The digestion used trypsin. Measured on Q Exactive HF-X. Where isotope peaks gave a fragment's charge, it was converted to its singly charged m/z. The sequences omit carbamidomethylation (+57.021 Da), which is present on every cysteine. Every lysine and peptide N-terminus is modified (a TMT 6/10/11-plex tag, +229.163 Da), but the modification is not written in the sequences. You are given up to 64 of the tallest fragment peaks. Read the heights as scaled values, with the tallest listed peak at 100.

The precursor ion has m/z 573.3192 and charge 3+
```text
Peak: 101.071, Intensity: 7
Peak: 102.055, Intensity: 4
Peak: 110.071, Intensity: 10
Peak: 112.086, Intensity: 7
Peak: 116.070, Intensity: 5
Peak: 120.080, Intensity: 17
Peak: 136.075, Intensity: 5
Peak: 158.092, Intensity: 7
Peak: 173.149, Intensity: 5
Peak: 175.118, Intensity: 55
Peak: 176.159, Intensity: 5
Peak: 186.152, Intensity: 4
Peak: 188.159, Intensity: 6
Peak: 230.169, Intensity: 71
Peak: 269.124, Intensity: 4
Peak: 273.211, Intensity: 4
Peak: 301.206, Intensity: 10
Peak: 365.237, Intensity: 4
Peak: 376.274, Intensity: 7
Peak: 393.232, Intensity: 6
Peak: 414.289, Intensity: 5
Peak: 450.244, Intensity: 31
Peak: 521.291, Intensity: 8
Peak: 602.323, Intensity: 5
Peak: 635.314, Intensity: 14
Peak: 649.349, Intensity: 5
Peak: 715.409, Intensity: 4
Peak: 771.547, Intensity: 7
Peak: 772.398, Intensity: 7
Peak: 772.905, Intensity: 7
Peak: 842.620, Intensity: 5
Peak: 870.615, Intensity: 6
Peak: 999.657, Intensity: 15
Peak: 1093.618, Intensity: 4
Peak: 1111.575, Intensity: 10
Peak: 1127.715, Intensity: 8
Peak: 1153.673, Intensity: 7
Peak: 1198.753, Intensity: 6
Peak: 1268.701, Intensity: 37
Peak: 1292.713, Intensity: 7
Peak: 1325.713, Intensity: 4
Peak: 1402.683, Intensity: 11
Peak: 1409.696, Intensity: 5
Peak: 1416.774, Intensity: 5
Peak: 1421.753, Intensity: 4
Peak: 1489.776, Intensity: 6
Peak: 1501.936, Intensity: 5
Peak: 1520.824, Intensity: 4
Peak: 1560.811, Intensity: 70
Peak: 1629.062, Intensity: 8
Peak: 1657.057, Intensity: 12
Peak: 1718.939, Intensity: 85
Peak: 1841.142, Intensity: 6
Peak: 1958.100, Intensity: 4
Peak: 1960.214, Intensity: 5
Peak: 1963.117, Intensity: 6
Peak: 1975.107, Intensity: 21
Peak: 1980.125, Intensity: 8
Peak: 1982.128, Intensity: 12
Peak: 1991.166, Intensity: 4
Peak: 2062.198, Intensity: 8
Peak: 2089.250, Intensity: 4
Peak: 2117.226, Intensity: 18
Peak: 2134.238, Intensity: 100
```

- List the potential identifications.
  1. YQQFKDFQR, very strong, 99%

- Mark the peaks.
  230.169 whole tag, 175.118 y1, 1268.701 b6, 450.244 y3, 120.080 F immonium, 521.291 b2, 112.086 R-NH3 immonium, 158.092 y1-NH3, 101.071 Q immonium, 1153.673 b5, 393.232 b1, 649.349 b3, 136.075 Y immonium, 365.237 a1, 1325.713 y8

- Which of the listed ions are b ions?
  b1, b2, b3, b5 and b6.